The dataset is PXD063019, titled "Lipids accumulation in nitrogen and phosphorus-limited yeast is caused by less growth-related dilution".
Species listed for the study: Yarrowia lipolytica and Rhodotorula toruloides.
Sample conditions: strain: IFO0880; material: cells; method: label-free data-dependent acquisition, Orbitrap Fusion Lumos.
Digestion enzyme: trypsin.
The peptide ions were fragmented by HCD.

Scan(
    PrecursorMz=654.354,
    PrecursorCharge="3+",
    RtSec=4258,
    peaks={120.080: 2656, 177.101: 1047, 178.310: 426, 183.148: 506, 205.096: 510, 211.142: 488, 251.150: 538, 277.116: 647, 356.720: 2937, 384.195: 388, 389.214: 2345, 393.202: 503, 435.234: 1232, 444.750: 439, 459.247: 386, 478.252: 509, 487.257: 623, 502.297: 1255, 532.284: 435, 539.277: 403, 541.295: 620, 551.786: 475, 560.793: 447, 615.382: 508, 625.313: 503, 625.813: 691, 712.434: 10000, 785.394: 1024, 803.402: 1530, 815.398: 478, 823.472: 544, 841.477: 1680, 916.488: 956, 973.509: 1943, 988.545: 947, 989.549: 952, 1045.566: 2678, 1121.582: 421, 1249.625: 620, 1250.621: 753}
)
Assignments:
120.080  immonium F
177.101  internal GF-CO
183.148  internal LP-CO
205.096  internal GF
211.142  internal LP
251.150  internal HL
277.116  internal FE
356.720  y7++
389.214  y4
393.202  b8-H2O++
435.234  b4
478.252  b10-H2O++
487.257  b10++
502.297  y5
532.284  b5
539.277  internal PPSSLG
551.786  b11-H2O++
560.793  b11++
615.382  y6
625.313  b12++
625.813  b12++ iso1
712.434  y7
785.394  b8-H2O
803.402  b8
823.472  y8-H2O
841.477  y8
916.488  b9
973.509  b10
988.545  y9
989.549  y9 iso1
1045.566  y10
1249.625  b12
1250.621  b12 iso1
Plausible peptides:
  SPHLPPSSLGFEPLIGGQK	99%
Modifications: none | Formula: C90H141N23O26 | Share of listed intensity explained: 93% | From protein: BY PROTMAP: gi|472581523|gb|EMS19257.1| glycosyltransferase family 31 protein [Rhodosporidium toruloides NP11] gi|647397024|emb|CDR39791.1| RHTO0S04e09538g1_1 [Rhodosporidium toruloides] (FGENESH: predicted gene_1.388, A0A0K3C773)